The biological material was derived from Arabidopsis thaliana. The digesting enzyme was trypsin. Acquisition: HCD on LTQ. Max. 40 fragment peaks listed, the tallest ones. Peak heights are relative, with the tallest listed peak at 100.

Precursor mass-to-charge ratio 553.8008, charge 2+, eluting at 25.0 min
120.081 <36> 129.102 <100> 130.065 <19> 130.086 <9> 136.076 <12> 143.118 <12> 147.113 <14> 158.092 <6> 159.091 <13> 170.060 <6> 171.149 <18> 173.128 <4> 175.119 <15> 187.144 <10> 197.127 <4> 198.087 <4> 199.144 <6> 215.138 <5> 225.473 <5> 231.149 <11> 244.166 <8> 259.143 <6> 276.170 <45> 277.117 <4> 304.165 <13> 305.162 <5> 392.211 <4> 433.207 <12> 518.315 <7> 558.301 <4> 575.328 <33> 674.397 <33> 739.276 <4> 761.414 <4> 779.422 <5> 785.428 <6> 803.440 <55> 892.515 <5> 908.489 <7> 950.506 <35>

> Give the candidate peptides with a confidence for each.
#1 (+57.02)-VFEVGPVFR (85%)

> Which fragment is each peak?
120.081  Imm-F
129.102  a1
158.092  y1-17
175.119  y1
197.127  int PV
276.170  a2
277.117  int FE
304.165  b2
305.162  y2-17
433.207  b3
558.301  y5-17
575.328  y5
674.397  y6
803.440  y7
950.506  y8

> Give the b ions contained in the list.
b2 and b3.

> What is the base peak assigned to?
Peak at m/z 129.102, assigned a1: the first residue (V), charge 1+, minus CO.

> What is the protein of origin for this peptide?
Aspartate--tRNA ligase 1, cytoplasmic (At4g26870, Q8H104), residues 296 to 304; it is shared, with other genes numbering 4.

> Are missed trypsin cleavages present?
Zero missed sites.